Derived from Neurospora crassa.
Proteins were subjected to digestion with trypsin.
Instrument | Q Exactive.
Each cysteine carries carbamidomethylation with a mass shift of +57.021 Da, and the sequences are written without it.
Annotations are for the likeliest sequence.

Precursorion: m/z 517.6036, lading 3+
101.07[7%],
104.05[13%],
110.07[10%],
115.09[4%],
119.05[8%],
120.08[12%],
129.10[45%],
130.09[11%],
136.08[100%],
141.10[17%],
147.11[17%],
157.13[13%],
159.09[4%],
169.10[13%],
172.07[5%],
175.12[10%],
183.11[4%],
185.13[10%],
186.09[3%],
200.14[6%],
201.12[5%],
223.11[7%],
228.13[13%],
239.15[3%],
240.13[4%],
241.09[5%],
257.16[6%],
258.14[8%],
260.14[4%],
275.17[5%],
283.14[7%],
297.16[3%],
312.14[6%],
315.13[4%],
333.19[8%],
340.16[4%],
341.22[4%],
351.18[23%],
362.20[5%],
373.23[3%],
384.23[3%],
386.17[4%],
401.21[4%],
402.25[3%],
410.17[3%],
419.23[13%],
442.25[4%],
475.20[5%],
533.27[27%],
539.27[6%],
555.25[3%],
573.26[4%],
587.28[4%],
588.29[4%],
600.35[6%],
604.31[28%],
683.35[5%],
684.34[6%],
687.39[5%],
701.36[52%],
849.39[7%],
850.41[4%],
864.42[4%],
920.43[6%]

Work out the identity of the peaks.
136.08 [imm. Y]; 701.36 [y7]; 129.10 [y1-H2O]; 604.31 [y6]; 533.27 [y5]; 351.18 [y7++]; 147.11 [y1]; 141.10 [int. PA-CO]; 228.13 [int. LN]; 104.05 [imm. M]; 419.23 [y4]; 169.10 [int. PA]; 130.09 [y1-NH3]; 258.14 [y2-NH3]; 101.07 [imm. Q]; 283.14 [int. PAN]; 200.14 [int. LN-CO]; 600.35 [b5]; 257.16 [y2-H2O]; 684.34 [y7-NH3]; 172.07 [int. NG]; 275.17 [y2]; 687.39 [b6]; 201.12 [int. IS]; 362.20 [y3]; 683.35 [y7-H2O]; 183.11 [int. IS-H2O]; 341.22 [int. LNI]; 340.16 [int. PANG]; 260.14 [b2]; 864.42 [y8]; 587.28 [y6-NH3]; 401.21 [y4-H2O]; 555.25 [int. PANGSQ]; 186.09 [int. AN]; 373.23 [b3]

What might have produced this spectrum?
MKLNISYPANGSQK
Confidence: confident

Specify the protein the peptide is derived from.
40S ribosomal protein S6 (NCU08502, V5INQ2), residues 1 to 14.

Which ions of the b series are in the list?
b2, b3, b5 and b6.

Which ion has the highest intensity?
That's imm. Y at m/z 136.08, in other words the immonium ion of tyrosine.

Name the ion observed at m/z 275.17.
m/z 275.17, ion y2, the last 2 residues (QK), charge 1+.